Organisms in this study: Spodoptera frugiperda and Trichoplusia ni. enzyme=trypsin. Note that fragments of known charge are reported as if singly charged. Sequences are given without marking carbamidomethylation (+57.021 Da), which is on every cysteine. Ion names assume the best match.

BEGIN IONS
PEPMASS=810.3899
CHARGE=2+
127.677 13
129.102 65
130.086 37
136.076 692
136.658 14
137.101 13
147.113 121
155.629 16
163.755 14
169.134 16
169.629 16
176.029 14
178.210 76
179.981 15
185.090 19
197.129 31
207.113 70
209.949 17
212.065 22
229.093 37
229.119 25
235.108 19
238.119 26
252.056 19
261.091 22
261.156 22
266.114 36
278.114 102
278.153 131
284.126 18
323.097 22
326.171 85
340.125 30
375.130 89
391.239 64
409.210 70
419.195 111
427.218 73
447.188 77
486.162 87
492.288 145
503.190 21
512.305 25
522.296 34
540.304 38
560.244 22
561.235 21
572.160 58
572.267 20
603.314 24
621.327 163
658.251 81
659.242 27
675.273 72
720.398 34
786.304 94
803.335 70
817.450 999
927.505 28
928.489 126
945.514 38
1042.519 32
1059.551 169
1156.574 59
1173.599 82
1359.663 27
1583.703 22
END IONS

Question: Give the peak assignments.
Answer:
y7: 817.450
Imm-Y: 136.076
y9: 1059.551
y5: 621.327
y4: 492.288
y2: 278.153
y8-NH3: 928.489
y1: 147.113
a4: 419.195
internal-YN: 278.114
b7-NH3: 786.304
internal-PVE: 326.171
y10: 1173.599
b6-NH3: 658.251
b4: 447.188
internal-PVET: 427.218
b6: 675.273
b7: 803.335
internal-AY-CO: 207.113
y1-H2O: 129.102
y3: 391.239
y10-NH3: 1156.574
y8: 945.514
internal-PVETL: 540.304
y1-NH3: 130.086
internal-NN: 229.093
b3-H2O: 266.114
y6: 720.398
y9-NH3: 1042.519
internal-PV: 197.129
y8-H2O: 927.505
internal-VE: 229.119
y5-H2O: 603.314
b5: 561.235
a2: 185.090
internal-AY: 235.108
b3: 284.126
internal-PV-CO: 169.134

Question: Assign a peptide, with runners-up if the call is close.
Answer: [Gln->pyro-Glu]-QTAYNNQPVETLMK [99%]

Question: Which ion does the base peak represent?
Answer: m/z 817.450 is assigned as y7, that is, the last 7 residues (PVETLMK), charge 1+.

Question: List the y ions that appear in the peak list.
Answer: y1, y2, y3, y4, y5, y6, y7, y8, y9 and y10.

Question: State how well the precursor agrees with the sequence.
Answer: We calculate m/z 810.3903, so the error is -0.5 ppm.